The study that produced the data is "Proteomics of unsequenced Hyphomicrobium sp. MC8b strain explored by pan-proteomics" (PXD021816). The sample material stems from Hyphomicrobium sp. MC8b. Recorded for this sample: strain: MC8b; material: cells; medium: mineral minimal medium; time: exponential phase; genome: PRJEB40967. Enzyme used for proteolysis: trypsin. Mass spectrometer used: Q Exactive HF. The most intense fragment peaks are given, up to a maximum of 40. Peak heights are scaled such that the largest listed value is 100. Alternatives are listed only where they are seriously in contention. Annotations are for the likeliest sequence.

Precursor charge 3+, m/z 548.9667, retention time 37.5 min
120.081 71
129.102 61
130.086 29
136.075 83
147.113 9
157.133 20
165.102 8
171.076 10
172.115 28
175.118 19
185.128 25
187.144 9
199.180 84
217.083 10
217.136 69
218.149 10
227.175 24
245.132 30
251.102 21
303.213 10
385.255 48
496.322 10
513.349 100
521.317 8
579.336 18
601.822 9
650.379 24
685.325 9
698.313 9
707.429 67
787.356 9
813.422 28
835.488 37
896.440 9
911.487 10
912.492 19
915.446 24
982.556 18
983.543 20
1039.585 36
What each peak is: 120.08 = immonium F, 129.10 = y1-H2O, 130.09 = y1-NH3, 136.08 = immonium Y, 147.11 = y1, 199.18 = a2, 217.08 = TD internal, 227.18 = b2, 303.21 = y2, 496.32 = y4-NH3, 513.35 = y4, 601.82 = y10++, 707.43 = y6, 835.49 = y7, 982.56 = y8, 1039.59 = y9
Leading candidate: ILTDYGFQGHPLRK (confident, 99%)
Modified residues: none
Formula: C76H117N21O20
Calculated mass: 1643.8784 Da
Mass error: -0.1 ppm
Share of listed intensity explained: 58%
Backbone bonds with an ion: 9 of 13
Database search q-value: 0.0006
Precursor neutral mass: 1643.878 Da
Stretches of unproven order: T3-D4, G9-H10, P11-L12